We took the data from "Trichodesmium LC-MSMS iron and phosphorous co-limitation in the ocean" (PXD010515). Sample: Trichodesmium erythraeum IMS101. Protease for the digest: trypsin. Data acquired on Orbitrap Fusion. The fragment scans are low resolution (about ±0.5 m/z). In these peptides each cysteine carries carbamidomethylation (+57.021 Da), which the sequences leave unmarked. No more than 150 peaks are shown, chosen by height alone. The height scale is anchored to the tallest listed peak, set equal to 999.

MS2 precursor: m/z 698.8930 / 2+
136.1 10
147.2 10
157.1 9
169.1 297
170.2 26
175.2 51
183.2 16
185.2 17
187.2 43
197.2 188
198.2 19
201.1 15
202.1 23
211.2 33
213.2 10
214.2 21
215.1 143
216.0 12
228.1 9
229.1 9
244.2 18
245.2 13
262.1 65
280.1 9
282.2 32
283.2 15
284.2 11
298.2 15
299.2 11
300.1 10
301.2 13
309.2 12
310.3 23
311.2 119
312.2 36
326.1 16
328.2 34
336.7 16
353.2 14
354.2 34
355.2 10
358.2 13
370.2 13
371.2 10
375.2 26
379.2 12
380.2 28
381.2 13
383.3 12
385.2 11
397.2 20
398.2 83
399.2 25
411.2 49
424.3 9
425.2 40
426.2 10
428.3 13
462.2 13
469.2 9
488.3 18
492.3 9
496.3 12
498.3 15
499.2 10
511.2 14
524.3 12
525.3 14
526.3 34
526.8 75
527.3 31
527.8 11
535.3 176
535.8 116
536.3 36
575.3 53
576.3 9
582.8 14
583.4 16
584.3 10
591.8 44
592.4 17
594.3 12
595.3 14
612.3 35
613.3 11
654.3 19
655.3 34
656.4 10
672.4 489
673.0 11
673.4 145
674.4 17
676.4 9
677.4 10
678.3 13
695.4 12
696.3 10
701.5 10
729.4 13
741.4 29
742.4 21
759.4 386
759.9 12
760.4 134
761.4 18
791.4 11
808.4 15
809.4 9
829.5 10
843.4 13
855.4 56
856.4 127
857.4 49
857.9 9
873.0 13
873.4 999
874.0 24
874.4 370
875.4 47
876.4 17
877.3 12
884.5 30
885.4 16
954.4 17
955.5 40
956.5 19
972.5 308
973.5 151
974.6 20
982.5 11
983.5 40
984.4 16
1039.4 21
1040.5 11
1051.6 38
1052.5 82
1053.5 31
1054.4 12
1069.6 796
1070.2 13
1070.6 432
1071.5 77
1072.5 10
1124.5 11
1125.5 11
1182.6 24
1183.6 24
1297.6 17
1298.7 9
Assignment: VDLPVNSPSLISR
How sure: 99%
Close rivals: nothing close
Modifications: none
Calculated mass: 1395.7722 Da
Cleavages seen: 10 of 12
From protein: ATP-dependent zinc metalloprotease FtsH (ftsH, Q10W04)
Protein positions: 87-99
Precursor neutral mass: 1395.771 Da
Order not fixed by the main ion series: V1-D2, S9-L10
Peak assignments: 175.2 y1, 187.2 a2, 197.2 b2-H2O, 215.1 b2, 262.1 y2, 310.3 b3-H2O, 328.2 b3, 375.2 y3, 380.2 y7++, 397.2 a4, 425.2 b4, 426.2 b4 iso1, 535.3 y10++, 575.3 y5, 576.3 y5 iso1, 591.8 y11++, 655.3 y6-NH3, 656.4 y6-NH3 iso1, 672.4 y6, 741.4 y7-H2O, 759.4 y7, 855.4 y8-H2O, 856.4 y8-NH3, 857.4 y8-NH3 iso1, 873.4 y8, 955.5 y9-NH3, 956.5 y9-NH3 iso1, 972.5 y9, 973.5 y9 iso1, 1051.6 y10-H2O, 1052.5 y10-NH3, 1053.5 y10-NH3 iso1, 1069.6 y10, 1182.6 y11